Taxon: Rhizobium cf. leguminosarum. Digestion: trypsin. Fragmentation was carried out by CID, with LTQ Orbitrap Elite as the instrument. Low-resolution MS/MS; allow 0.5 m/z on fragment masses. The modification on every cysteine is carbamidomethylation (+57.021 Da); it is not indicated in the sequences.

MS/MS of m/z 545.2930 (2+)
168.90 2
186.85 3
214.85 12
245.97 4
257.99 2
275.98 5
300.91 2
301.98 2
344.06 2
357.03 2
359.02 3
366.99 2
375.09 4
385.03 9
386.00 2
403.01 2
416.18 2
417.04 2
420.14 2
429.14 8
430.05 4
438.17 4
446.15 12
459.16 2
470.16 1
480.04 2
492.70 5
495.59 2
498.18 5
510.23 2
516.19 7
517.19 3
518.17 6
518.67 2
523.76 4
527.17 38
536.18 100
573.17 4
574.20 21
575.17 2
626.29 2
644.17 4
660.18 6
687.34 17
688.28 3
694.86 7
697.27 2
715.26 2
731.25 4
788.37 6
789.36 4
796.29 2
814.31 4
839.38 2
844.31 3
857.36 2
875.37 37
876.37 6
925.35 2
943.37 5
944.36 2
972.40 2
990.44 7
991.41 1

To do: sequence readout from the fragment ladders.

A precursor at m/z 545.2930 with charge 2+ means a neutral mass of 1088.571 Da.

Stepping through the y ions from the C-terminus, beginning from water plus a proton (19.018):
y2 275.98: +256.96 = a gap that could be A + W, or C(+57.02) + P, or E + K/Q, or R + T
y4 446.15: +170.17 = a gap that could be A + V, or G + L/I
y5 574.20: +128.05 = K/Q
y6 687.34: +113.14 = L/I
y7 788.37: +101.03 = T
y8 875.37: +87.00 = S
y9 990.44: +115.07 = D
MH+ minus the last y ion: 99.14 = V

b series, N-terminal end first, starting from the mass of a proton (1.007):
b2 214.85: +213.84 = a gap that could be D + V, or L/I + T
b3 301.98: +87.13 = S
b5 516.19: +214.21 = a gap that could be D + V, or L/I + T
b6 644.17: +127.98 = K/Q
b7 715.26: +71.09 = A
b8 814.31: +99.05 = V
b9 943.37: +129.06 = E
Difference between MH+ less water and the last b ion: 128.20 = K/Q

Record: peptide VDSTLQAVEK, matched; mass 1088.571 Da, calculated. The mass differences alone cannot distinguish L from I or K from Q.

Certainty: 99%
Labelled peaks: b2 at 214.85, y2 at 275.98, b3 at 301.98, b4-H2O at 385.03, b4-H2O isotope at 386.00, y4-NH3 or y8-H2O++ at 429.14, y8++ at 438.17, y4 at 446.15, b5-H2O at 498.18, b5 at 516.19, b5 isotope at 517.19, p-H2O++ at 536.18, y5 at 574.20, y5 isotope at 575.17, b6-H2O at 626.29, b6 at 644.17, y6 at 687.34, y6 isotope at 688.28, b7-H2O at 697.27, b7 at 715.26, y7 at 788.37, y7 isotope at 789.36, b8 at 814.31, y8 at 875.37, y8 isotope at 876.37, b9-H2O at 925.35, b9 at 943.37, b9 isotope at 944.36, y9 at 990.44, y9 isotope at 991.41